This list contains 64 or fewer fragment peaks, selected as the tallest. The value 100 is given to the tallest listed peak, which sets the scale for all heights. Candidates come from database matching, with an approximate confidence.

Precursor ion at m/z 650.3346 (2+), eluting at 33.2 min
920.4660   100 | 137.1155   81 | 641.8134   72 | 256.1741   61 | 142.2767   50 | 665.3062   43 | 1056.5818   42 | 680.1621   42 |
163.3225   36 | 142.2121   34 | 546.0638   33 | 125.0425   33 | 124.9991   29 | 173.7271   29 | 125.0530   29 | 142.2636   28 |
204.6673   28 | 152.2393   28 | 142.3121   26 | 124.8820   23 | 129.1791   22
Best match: NEK(+8.01)GQLGHGDTK(+8.01), likely, 80%
Fragment ions:
920.4660   100 <y9> | 137.1155   81 <y1-H2O> | 641.8134   72 <precursor-NH3²⁺> | 256.1741   61 <y2> | 142.2767   50 <n/a> | 665.3062   43 <n/a> | 1056.5818   42 <y10> | 680.1621   42 <n/a> |
163.3225   36 <n/a> | 142.2121   34 <n/a> | 546.0638   33 <n/a> | 125.0425   33 <n/a> | 124.9991   29 <n/a> | 173.7271   29 <n/a> | 125.0530   29 <n/a> | 142.2636   28 <n/a> |
204.6673   28 <n/a> | 152.2393   28 <n/a> | 142.3121   26 <n/a> | 124.8820   23 <n/a> | 129.1791   22 <n/a>

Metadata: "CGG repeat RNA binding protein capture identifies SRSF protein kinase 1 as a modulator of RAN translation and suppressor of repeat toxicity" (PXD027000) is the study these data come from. This one is from Homo sapiens. Experimental condition: strain: HEK293T; material: cells; extract: FLAG pull-down of PP7-tagged RNA. Protein cleavage by trypsin. Tandem mass spectra were obtained on Orbitrap Fusion by means of HCD fragmentation.